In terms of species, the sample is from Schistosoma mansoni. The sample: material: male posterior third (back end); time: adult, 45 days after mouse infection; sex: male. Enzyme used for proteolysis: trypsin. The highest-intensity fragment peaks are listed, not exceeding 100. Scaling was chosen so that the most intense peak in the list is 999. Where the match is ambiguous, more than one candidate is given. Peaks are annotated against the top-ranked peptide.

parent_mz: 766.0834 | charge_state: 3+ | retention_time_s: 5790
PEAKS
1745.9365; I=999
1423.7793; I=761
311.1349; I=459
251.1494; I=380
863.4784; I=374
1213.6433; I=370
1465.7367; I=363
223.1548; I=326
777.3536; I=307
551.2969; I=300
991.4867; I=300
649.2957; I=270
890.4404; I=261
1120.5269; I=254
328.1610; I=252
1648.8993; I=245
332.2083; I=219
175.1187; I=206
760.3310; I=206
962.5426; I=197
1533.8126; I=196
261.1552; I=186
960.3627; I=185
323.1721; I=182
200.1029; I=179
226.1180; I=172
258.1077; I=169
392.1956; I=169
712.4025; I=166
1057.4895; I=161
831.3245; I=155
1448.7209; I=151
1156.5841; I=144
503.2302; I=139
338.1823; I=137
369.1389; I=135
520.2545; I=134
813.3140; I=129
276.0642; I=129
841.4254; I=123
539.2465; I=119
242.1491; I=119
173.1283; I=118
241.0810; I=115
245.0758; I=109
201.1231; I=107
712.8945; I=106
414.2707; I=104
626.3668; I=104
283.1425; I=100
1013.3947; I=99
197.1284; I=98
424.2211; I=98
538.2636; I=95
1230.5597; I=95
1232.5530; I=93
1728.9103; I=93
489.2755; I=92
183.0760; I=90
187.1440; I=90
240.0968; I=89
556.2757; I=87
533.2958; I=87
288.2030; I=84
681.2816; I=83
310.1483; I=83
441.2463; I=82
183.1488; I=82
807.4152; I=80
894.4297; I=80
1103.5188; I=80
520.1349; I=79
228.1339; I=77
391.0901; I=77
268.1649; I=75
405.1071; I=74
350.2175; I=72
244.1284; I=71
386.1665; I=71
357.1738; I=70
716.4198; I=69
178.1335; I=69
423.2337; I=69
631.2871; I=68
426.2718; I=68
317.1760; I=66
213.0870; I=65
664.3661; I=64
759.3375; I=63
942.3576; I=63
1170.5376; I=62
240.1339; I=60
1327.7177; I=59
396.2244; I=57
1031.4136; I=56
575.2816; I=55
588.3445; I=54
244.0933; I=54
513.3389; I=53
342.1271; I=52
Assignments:
mz,ion
175.1187,y1
489.2755,y4
588.3445,y5
863.4784,y7
962.5426,y8
1213.6433,y11
1423.7793,y13
712.4025,y13 2+
1648.8993,y15
1745.9365,y16
251.1494,b2
350.2175,b3
551.2969,b5
423.2337,y7-H2O 2+
1533.8126,y14-H2O
1728.9103,y16-NH3
332.2083,b3-H2O
533.2958,b10-H2O 2+
223.1548,a2
228.1339,internal-IGG
268.1649,internal-PIG
323.1721,internal-PPQ
396.2244,internal-QPIG
ID: HLVSNPPQPIGGHVFQVTVNR
Confidence: 99%
Modified residues: none | Error: +2.1 ppm | Matched intensity: 37% | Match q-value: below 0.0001 | Observed mass: 2295.228 Da | Stretches of unproven order: H1-L2, S4-N5, P7-Q8, P9-I10, G11-H13, F15-Q16, T18-N20